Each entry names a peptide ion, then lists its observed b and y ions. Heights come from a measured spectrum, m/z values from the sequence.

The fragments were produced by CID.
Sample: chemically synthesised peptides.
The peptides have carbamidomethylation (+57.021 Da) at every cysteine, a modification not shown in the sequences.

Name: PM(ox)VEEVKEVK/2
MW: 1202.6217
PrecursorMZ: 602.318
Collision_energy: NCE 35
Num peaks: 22
245.10 33 b2+
246.18 46 y2+
301.70 1 y5++
344.16 16 b3+
366.22 1 y6++
375.22 12 y3+
415.21 2 b7++
430.74 2 y7++
473.21 18 b4+
479.73 28 b8++
480.27 28 y8++
503.32 15 y4+
529.27 10 b9++
553.79 35 y9++
701.32 24 b6+
731.43 26 y6+
829.41 14 b7+
860.47 43 y7+
958.46 56 b8+
959.54 100 y8+
1057.52 35 b9+
1106.58 7 y9+

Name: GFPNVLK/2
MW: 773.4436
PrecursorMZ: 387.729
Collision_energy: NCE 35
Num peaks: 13
147.11 1 y1+
205.10 37 b2+
260.20 1 y2+
285.68 49 y5++
302.15 1 b3+
359.22 1 y6++
359.27 1 y3+
416.19 1 b4+
473.31 1 y4+
515.26 1 b5+
570.36 100 y5+
628.35 2 b6+
717.43 1 y6+

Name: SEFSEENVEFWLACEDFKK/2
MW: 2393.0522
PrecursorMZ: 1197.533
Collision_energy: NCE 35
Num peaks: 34
364.15 1 b3+
422.28 10 y3+
451.18 1 b4+
537.30 8 y4+
580.22 2 b5+
598.79 1 y9++
666.35 10 y5+
672.33 1 y10++
709.27 4 b6+
823.31 6 b7+
826.38 48 y6+
843.40 7 y13++
897.41 84 y7+
907.92 17 y14++
922.38 28 b8+
972.45 8 y15++
1010.50 71 y8+
1015.96 18 y16++
1051.42 15 b9+
1089.50 58 y17++
1124.48 5 b18++
1198.49 1 b10+
1343.65 71 y10+
1384.57 18 b11+
1472.69 100 y11+
1497.65 20 b12+
1568.69 9 b13+
1571.76 21 y12+
1685.80 30 y13+
1728.72 3 b14+
1814.84 16 y14+
1857.76 3 b15+
1943.88 3 y15+
1972.79 7 b16+

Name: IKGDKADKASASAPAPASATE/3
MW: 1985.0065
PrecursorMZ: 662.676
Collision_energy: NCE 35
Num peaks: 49
242.19 2 b2+
249.11 9 y2+
271.67 1 b5++
299.21 1 b3+
320.15 1 y3+
364.70 1 b7++
407.18 1 y4+
414.23 1 b4+
428.75 1 b8++
464.27 1 b9++
478.21 1 y5+
507.78 2 b10++
542.33 1 b5+
543.30 4 b11++
575.27 17 y6+
586.82 6 b12++
613.37 21 b6+
622.34 23 b13++
629.82 1 y14++
646.30 1 y7+
670.86 1 b14++
687.33 1 y15++
706.38 29 b15++
722.85 1 y16++
728.39 2 b7+
743.36 6 y8+
754.91 2 b16++
786.90 1 y17++
790.43 28 b17++
814.39 1 y9+
833.94 22 b18++
844.41 1 y18++
856.49 1 b8+
869.46 100 b19++
872.92 8 y19++
901.43 1 y10+
919.98 41 b20++
927.53 1 b9+
936.97 1 y20++
972.46 1 y11+
1014.56 1 b10+
1059.50 1 y12+
1085.59 1 b11+
1130.53 1 y13+
1172.63 1 b12+
1243.66 1 b13+
1258.63 1 y14+
1340.72 1 b14+
1411.75 1 b15+

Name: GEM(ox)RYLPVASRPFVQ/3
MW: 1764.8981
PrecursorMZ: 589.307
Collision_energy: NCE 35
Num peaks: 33
187.07 1 b2+
246.14 2 y2+
327.14 1 b5++
334.11 1 b3+
367.20 1 y6++
383.68 13 b6++
393.21 1 y3+
402.72 2 y7++
432.21 9 b7++
452.26 1 y8++
481.74 31 b8++
490.21 15 b4+
490.27 15 y4+
500.78 51 y9++
517.26 20 b9++
557.32 2 y10++
638.83 26 b11++
638.86 26 y11++
646.37 4 y5+
653.27 7 b5+
687.35 1 b12++
733.40 14 y6+
760.89 54 b13++
766.36 24 b6+
790.42 2 y13++
804.44 19 y7+
810.42 100 b14++
863.41 1 b7+
903.50 2 y8+
962.48 1 b8+
1000.56 9 y9+
1033.51 1 b9+
1113.64 1 y10+